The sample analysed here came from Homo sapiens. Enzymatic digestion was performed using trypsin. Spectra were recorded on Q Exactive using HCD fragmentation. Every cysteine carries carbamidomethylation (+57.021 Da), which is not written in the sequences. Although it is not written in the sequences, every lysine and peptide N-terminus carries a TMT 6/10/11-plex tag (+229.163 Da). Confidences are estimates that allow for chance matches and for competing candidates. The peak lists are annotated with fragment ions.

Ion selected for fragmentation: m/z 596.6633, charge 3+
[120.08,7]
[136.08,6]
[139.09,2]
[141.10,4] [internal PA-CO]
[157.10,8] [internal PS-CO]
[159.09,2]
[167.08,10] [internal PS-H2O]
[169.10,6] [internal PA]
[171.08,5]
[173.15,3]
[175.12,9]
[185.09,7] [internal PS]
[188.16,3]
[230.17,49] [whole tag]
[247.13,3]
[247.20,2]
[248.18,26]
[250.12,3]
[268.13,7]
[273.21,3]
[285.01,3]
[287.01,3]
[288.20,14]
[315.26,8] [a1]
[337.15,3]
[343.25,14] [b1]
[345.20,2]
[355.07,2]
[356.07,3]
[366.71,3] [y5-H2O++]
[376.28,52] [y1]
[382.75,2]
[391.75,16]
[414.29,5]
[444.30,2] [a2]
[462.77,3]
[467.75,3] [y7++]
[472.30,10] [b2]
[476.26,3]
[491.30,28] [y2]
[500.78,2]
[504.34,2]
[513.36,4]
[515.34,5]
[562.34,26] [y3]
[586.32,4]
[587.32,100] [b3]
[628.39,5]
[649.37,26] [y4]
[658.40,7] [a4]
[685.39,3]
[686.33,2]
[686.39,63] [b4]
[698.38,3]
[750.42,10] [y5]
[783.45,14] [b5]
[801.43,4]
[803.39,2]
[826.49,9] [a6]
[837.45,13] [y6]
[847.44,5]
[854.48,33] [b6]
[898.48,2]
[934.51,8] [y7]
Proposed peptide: IEDVPAPSTSADK
Probability: 99%
Precursor error: -2.1 ppm; Share of listed intensity explained: 74%; Bond coverage: 12 of 12; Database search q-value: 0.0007; Source protein: Nuclear autoantigenic sperm protein (NASP, P49321); Protein's organism: Homo sapiens; Observed mass: 1786.968 Da; Stretches of unproven order: none